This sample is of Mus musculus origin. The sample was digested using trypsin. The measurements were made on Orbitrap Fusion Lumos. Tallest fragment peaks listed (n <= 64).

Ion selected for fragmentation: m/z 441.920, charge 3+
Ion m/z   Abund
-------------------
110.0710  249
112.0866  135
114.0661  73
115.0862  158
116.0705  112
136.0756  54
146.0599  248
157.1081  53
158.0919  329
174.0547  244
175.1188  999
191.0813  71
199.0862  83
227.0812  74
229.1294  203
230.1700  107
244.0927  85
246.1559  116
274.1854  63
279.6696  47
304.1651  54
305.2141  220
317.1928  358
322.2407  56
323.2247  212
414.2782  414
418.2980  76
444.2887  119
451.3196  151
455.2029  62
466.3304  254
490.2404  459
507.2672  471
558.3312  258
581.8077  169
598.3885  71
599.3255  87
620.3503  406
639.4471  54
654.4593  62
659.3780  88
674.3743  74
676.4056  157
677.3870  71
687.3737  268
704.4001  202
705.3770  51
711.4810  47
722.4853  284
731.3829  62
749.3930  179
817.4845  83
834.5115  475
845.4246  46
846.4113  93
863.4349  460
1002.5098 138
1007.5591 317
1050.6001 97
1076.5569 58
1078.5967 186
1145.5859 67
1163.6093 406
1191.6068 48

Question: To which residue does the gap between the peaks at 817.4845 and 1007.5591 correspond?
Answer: The match is tryptophan (W) with oxidation to kynurenine: gap 190.0746, residue mass 190.0742.

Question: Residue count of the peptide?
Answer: 8 amino acid residues.

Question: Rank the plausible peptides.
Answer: (tmtpro)-RNELW(kyn)AAR, probable, 90%

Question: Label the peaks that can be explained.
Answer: y1 at 175.1188 | y4 at 507.2672 | y7 at 863.4349 | y4-NH3 at 490.2404 | y5 at 620.3503 | y3 at 317.1928 | y1-NH3 at 158.0919 | b5 at 1007.5591 | b3-NH3 at 687.3737 | b2-NH3 at 558.3312 | whole tag at 305.2141 | y2-NH3 at 229.1294 | b3 at 704.4001 | b6 at 1078.5967 | y6 at 749.3930 | a3 at 676.4056 | immonium R-NH3 at 112.0866 | y2 at 246.1559 | a6 at 1050.6001 | y7-NH3 at 846.4113 | NE internal at 244.0927 | b4 at 817.4845 | y6-H2O at 731.3829 | LW(kyn) internal at 304.1651 | y1-H2O at 157.1081 | b2-NH3^2+ at 279.6696 | y7-H2O at 845.4246

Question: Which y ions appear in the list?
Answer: y1, y2, y3, y4, y5, y6 and y7.

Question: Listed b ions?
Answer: b3, b4, b5 and b6.

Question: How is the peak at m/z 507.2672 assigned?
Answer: What appears at m/z 507.2672 is y4, namely the last 4 residues (WAAR), charge 1+.